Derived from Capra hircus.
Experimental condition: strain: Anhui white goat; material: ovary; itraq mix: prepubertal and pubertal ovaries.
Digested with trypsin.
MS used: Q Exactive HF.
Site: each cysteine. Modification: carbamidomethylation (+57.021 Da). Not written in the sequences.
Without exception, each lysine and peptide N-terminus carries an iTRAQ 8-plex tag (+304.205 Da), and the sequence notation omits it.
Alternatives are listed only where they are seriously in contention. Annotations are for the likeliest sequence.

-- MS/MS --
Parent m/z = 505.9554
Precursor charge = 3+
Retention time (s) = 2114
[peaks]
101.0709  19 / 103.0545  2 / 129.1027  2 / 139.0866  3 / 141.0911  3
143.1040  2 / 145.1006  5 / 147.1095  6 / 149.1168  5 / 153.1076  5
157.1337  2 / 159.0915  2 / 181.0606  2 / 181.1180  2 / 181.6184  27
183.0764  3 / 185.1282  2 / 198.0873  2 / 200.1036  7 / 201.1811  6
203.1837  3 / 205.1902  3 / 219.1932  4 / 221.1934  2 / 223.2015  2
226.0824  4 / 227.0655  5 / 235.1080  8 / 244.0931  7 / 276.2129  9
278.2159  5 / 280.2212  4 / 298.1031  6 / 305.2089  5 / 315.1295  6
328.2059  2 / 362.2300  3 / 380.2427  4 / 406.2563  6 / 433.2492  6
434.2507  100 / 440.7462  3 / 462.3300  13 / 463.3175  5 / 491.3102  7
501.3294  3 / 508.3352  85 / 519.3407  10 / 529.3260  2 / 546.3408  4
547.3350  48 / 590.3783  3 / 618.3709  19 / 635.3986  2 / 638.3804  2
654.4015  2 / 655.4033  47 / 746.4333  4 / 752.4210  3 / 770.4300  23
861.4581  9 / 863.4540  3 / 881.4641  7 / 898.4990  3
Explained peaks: 508.3352 y2, 655.4033 y3, 328.2059 y3++, 434.2507 b1, 547.3350 b2, 861.4581 b6, 491.3102 y2-NH3, 638.3804 y3-NH3, 529.3260 b2-H2O, 406.2563 a1, 519.3407 a2, 226.0824 internal GEG-H2O, 244.0931 internal GEG, 315.1295 internal GEGA, 305.2089 intact tag
First choice: ELGEGAFGK (0.90)
Calculated monoisotopic mass: 1514.8554 Da
Precursor error: -7.3 ppm
Matched intensity: 56%
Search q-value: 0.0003
Observed mass: 1514.844 Da
Order taken from the database: G3-A6, G8-K9